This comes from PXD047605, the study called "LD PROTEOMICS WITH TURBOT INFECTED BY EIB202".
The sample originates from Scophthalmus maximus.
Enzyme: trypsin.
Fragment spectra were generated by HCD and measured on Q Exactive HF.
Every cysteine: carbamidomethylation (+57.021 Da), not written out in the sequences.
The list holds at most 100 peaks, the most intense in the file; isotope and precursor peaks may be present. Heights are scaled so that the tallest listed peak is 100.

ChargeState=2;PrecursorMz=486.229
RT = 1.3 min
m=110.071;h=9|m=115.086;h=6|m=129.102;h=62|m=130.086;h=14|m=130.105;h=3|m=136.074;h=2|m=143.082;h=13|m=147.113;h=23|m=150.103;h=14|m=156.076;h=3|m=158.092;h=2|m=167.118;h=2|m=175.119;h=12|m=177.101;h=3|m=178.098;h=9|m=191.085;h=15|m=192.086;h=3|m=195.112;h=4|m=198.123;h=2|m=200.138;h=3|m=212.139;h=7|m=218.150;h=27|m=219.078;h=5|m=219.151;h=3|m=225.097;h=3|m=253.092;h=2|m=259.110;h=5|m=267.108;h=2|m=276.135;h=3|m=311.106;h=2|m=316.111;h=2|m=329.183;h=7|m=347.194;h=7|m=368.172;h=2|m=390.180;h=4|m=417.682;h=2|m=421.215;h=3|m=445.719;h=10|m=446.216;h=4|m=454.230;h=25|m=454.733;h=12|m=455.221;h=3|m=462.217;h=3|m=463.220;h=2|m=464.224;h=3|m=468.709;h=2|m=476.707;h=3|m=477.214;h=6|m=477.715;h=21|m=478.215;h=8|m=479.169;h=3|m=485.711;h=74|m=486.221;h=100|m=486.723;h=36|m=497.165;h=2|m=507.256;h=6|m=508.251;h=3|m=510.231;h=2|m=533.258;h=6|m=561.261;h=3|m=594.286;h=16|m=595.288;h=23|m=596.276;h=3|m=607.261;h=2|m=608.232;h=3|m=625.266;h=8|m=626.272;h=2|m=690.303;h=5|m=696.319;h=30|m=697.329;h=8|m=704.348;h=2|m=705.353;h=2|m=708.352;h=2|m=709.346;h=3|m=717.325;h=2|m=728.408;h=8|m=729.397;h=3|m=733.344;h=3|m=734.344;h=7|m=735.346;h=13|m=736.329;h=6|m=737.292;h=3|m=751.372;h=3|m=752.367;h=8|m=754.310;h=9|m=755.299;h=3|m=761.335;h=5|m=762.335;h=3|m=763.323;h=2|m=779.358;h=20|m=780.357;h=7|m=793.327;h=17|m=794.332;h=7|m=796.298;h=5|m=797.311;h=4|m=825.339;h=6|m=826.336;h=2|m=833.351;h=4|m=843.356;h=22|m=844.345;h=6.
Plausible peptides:
- KM[+15.9949]YADEAK 99%
Share of listed intensity explained: 39%
Backbone bonds with an ion: 7 of 7
Annotation:
m/z 129.102: y1-18
m/z 130.086: y1-17
m/z 130.105: y1-18 M+1
m/z 136.074: Imm-Y
m/z 147.113: y1
m/z 200.138: y2-18
m/z 212.139: b2-64
m/z 218.150: y2
m/z 219.151: y2 M+1
m/z 259.110: b2-17
m/z 276.135: b2
m/z 329.183: y3-18
m/z 347.194: y3
m/z 454.230: precursor-64(2+)
m/z 454.733: precursor-64(2+) M+1
m/z 462.217: y4
m/z 477.715: precursor-17(2+)
m/z 478.215: precursor-17(2+) M+1
m/z 510.231: b4
m/z 533.258: y5
m/z 607.261: b5-18
m/z 608.232: b5-17
m/z 625.266: b5
m/z 626.272: b5 M+1
m/z 696.319: y6
m/z 737.292: b6-17
m/z 754.310: b6
m/z 779.358: y7-64
m/z 780.357: y7-64 M+1
m/z 825.339: b7
m/z 826.336: b7 M+1
m/z 843.356: y7